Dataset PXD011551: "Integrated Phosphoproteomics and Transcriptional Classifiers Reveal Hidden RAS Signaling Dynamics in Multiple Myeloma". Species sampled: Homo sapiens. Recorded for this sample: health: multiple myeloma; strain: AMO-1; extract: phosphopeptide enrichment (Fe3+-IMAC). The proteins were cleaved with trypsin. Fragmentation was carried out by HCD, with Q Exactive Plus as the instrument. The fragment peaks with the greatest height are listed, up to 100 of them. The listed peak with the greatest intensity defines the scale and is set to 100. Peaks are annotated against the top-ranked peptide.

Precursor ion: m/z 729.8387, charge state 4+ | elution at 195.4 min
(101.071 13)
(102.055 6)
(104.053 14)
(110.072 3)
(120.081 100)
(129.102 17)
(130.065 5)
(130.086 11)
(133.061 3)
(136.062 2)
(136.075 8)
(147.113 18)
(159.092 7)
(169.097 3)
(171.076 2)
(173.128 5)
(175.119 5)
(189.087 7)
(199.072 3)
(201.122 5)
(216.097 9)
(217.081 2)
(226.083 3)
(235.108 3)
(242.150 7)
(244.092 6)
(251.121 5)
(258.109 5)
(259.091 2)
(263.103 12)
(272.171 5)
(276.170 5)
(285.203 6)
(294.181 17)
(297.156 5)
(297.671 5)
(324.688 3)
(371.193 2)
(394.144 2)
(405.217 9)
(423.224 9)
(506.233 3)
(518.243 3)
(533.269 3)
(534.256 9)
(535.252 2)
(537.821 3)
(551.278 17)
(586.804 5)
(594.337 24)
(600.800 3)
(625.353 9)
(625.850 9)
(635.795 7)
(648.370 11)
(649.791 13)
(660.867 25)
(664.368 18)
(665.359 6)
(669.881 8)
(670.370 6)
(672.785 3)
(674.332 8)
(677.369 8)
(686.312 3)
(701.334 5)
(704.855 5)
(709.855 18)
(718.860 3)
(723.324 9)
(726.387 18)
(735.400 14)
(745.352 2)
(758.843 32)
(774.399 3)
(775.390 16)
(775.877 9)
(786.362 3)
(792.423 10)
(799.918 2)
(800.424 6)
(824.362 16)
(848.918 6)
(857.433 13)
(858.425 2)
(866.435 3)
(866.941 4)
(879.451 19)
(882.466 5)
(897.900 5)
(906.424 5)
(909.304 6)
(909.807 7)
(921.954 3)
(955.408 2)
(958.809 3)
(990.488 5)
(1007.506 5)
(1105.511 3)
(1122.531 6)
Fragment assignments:
* 101.071 = Imm-Q
* 102.055 = Imm-E
* 104.053 = Imm-M
* 120.081 = Imm-F
* 129.102 = y1-H2O
* 130.086 = y1-NH3
* 147.113 = y1
* 216.097 = int. QS
* 235.108 = int. FD-CO
* 242.150 = int. QI
* 244.092 = int. DQ
* 258.109 = int. QE
* 263.103 = int. FD
* 276.170 = y2-H2O
* 285.203 = b2
* 294.181 = y2
* 371.193 = int. IQE
* 394.144 = int. MFD
* 405.217 = y3-H2O
* 423.224 = y3
* 506.233 = b12+++
* 533.269 = y4-H2O
* 534.256 = y4-NH3
* 551.278 = y4
* 600.800 = b10-H3PO4++
* 649.791 = b10++
* 664.368 = y5
* 674.332 = b11-H3PO4++
* 709.855 = b12-H3PO4++
* 723.324 = b11++
* 758.843 = b12++
* 775.390 = y6-NH3
* 792.423 = y6
* 824.362 = b13++
* 848.918 = b14-H3PO4++
* 879.451 = y7
* 897.900 = b14++
* 906.424 = b15-H3PO4++
* 955.408 = b15++
* 990.488 = y8-NH3
* 1007.506 = y8
* 1105.511 = y9-NH3
* 1122.531 = y9
Candidates:
- KRPQRAT(ph)S(ph)NVFAMFDQSQIQEFK | firm
Chemical formula: C121H192N36O42P2S
Monoisotopic mass: 2915.3191 Da
Share of listed intensity explained: 60%
Bond coverage: 14 of 22
Residues the ladder does not order: K1-R2, P3-V10